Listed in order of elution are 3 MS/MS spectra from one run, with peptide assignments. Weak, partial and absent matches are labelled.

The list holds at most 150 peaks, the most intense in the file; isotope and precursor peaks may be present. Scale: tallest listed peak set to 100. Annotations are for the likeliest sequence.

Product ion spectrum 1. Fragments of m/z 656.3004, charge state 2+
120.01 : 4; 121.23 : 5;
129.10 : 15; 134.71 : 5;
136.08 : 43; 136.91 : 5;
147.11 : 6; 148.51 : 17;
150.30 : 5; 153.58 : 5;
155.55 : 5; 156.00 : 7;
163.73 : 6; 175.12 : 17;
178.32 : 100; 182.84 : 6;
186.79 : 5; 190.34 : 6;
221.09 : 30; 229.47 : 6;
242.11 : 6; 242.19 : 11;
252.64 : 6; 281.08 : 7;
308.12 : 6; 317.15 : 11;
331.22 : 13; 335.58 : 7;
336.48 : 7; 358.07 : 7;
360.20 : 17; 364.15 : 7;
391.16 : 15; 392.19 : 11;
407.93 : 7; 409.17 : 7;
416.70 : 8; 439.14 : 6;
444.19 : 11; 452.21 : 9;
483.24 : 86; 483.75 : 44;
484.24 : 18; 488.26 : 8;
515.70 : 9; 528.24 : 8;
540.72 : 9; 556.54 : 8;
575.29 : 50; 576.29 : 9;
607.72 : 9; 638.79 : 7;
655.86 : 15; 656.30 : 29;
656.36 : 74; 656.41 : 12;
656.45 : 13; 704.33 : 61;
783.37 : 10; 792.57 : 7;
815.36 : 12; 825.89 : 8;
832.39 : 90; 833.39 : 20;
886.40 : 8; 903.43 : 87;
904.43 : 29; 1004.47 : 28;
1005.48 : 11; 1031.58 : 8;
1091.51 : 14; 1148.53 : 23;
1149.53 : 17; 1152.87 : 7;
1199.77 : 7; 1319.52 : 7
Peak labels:
175.12	y(1)
360.20	y(3)
488.26	y(4)
575.29	y(5)
704.33	y(6)
832.39	y(7)
416.70	y(7)^2
903.43	y(8)
452.21	y(8)^2
1004.47	y(9)
1091.51	y(10)
1148.53	y(11)
221.09	b(2)
308.12	b(3)
409.17	b(4)
815.36	y(7)-17
886.40	y(8)-17
391.16	b(4)-18
656.30	prec^2
317.15	internal GSTA
136.08	imm Y
576.29	y(5) iso1
833.39	y(7) iso1
904.43	y(8) iso1
1005.48	y(9) iso1
1149.53	y(11) iso1
Call: YGSTAQESQANR
Confidence: 99%
Elemental formula: C52H82N18O22 | Bond coverage: 10 of 11 | Order taken from the database: A10-N11

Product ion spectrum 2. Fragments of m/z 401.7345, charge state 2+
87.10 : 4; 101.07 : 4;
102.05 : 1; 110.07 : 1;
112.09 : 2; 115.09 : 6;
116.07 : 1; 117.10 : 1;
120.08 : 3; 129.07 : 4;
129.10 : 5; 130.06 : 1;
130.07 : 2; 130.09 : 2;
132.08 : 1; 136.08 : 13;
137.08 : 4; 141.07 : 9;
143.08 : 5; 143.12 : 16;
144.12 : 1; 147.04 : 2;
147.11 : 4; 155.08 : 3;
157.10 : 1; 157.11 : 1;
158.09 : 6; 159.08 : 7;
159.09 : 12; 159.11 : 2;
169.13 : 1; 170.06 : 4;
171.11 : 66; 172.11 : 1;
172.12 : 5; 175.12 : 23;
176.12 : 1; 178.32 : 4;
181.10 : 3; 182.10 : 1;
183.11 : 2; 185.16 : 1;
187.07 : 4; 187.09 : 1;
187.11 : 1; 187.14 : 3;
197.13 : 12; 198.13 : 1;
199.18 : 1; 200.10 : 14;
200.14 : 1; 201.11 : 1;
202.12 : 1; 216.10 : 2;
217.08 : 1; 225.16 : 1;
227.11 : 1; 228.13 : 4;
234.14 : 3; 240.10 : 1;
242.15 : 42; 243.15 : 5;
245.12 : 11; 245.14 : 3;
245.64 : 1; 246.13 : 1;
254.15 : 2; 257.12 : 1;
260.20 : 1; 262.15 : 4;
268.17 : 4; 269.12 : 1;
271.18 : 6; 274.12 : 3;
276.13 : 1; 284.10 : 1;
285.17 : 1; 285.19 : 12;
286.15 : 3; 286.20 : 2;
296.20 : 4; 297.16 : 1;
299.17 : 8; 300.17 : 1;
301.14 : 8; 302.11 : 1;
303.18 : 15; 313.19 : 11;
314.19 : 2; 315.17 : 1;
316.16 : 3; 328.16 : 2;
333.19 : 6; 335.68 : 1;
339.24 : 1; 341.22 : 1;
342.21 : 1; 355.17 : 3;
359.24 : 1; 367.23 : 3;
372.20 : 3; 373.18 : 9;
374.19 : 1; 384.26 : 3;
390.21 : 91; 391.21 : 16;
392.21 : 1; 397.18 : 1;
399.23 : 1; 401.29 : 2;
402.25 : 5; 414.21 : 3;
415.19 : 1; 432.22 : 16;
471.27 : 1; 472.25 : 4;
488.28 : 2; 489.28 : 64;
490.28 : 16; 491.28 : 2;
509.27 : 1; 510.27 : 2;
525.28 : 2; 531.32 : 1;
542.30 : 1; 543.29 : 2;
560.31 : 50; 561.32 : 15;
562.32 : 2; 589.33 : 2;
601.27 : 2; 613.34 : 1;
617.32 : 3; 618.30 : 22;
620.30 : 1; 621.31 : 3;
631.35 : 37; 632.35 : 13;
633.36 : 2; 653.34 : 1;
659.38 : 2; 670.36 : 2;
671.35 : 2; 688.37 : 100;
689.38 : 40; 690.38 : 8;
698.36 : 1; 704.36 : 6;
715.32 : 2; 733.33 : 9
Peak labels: no assignments
Call: not identified

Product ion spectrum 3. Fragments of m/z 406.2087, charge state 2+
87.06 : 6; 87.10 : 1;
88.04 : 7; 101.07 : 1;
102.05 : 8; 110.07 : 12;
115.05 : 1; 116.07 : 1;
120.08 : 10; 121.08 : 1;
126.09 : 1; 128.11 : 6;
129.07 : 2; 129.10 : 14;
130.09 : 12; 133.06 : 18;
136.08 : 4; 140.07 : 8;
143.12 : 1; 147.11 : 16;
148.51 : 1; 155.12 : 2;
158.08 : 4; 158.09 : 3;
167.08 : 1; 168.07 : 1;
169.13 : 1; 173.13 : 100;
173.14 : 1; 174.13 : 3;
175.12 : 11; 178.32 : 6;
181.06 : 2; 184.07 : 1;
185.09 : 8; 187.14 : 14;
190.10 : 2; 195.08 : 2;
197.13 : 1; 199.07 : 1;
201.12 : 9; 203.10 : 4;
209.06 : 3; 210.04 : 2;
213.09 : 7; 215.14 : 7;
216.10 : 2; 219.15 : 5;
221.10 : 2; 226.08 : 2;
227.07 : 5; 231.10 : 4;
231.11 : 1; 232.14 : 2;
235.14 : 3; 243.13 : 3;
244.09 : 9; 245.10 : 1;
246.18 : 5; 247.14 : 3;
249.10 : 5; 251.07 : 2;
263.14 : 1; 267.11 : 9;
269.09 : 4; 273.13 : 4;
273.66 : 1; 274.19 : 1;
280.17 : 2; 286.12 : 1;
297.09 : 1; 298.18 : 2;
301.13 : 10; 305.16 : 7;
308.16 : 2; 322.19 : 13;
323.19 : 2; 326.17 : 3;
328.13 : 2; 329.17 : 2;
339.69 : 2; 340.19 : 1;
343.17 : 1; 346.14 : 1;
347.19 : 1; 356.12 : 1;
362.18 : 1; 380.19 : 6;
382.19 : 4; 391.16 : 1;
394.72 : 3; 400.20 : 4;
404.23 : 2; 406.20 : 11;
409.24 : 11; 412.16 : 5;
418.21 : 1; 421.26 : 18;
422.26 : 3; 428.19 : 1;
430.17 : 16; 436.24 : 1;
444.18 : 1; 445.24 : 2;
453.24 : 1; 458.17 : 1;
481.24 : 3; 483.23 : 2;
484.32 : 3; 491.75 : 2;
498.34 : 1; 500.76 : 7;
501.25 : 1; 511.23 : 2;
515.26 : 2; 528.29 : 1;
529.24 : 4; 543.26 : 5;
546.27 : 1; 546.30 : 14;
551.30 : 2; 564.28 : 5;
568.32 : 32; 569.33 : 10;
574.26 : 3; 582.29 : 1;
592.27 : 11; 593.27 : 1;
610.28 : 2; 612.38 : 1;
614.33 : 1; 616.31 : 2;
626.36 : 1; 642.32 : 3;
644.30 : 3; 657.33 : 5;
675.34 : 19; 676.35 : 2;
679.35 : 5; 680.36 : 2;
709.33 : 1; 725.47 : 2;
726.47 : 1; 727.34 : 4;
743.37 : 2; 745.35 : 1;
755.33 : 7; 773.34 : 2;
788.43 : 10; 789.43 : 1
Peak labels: no assignments
Call: none found

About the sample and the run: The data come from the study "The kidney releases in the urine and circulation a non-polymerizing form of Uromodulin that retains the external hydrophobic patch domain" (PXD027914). Protease: trypsin. The technique used to fragment the peptides was HCD.